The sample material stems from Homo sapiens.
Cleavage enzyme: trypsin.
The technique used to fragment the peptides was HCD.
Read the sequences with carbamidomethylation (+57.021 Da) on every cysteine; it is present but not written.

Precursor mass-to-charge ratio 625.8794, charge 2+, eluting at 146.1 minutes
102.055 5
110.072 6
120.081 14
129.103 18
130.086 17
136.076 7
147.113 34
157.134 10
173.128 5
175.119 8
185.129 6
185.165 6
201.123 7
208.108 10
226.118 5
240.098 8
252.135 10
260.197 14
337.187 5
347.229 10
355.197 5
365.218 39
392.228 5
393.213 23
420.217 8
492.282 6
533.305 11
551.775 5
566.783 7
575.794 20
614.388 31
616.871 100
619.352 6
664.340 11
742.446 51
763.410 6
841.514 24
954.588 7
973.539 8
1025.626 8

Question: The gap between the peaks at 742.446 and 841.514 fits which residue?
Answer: Subtraction gives 99.068, which matches the residue mass of valine (V) (99.068).

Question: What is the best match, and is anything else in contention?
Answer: QPALVGAPGLSIK
How sure: high

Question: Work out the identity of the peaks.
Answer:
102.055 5 unknown
110.072 6 unknown
120.081 14 unknown
129.103 18 y1-H2O
130.086 17 y1-NH3
136.076 7 unknown
147.113 34 y1
157.134 10 internal AL-CO
173.128 5 internal LS-CO
175.119 8 unknown
185.129 6 internal AL
185.165 6 unknown
201.123 7 internal LS
208.108 10 b2-H2O
226.118 5 b2
240.098 8 unknown
252.135 10 unknown
260.197 14 y2
337.187 5 unknown
347.229 10 y3
355.197 5 internal PGLS
365.218 39 unknown
392.228 5 b4-H2O
393.213 23 b4-NH3
420.217 8 unknown
492.282 6 b5-NH3
533.305 11 unknown
551.775 5 unknown
566.783 7 unknown
575.794 20 unknown
614.388 31 y6
616.871 100 prec-H2O²⁺
619.352 6 b7-H2O
664.340 11 unknown
742.446 51 y8
763.410 6 unknown
841.514 24 y9
954.588 7 unknown
973.539 8 b11-H2O
1025.626 8 y11

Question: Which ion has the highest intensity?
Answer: m/z 616.871 is identified as prec-H2O²⁺, representing the whole peptide after loss of water.

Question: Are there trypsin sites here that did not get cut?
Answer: No missed sites.

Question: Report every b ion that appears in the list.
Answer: b2.